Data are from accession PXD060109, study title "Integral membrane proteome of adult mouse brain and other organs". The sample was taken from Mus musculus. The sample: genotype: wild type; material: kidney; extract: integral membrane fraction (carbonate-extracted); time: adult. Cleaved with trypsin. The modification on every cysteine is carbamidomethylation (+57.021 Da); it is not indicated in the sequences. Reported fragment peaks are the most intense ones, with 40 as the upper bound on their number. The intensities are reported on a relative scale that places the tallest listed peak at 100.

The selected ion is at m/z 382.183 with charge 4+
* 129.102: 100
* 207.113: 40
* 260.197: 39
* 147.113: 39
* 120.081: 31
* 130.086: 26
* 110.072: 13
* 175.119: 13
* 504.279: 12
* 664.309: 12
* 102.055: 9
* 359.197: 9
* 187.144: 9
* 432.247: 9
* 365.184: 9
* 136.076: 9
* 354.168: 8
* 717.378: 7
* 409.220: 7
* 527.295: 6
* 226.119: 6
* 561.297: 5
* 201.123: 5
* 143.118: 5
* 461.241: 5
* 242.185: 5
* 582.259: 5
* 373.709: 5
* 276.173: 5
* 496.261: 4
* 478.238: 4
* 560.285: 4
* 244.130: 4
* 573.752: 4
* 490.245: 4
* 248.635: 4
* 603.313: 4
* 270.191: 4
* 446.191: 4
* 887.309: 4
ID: SFKDSDKDGNGDLK (90%)
Modifications: none; Chemical formula: C63H100N18O26; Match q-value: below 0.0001; Source protein: Amino acid transporter heavy chain SLC3A1 (Slc3a1, Q91WV7); Protein's organism: Mus musculus; Observed mass: 1524.703 Da; Stretches of unproven order: S1-K3, S5-D8, G9-N10, G11-D12
Annotated peaks:
- immonium F, 120.081
- y_1-H2O, 129.102
- y_1-NH3, 130.086
- y_1, 147.113
- a_2, 207.113
- y_2-H2O, 242.185
- internal KD, 244.130
- y_2, 260.197
- internal FK, 276.173
- y_4, 432.247
- internal KDSD, 446.191
- b_4, 478.238
- y_11-NH3^2, 573.752
- y_11^2, 582.259
- y_6, 603.313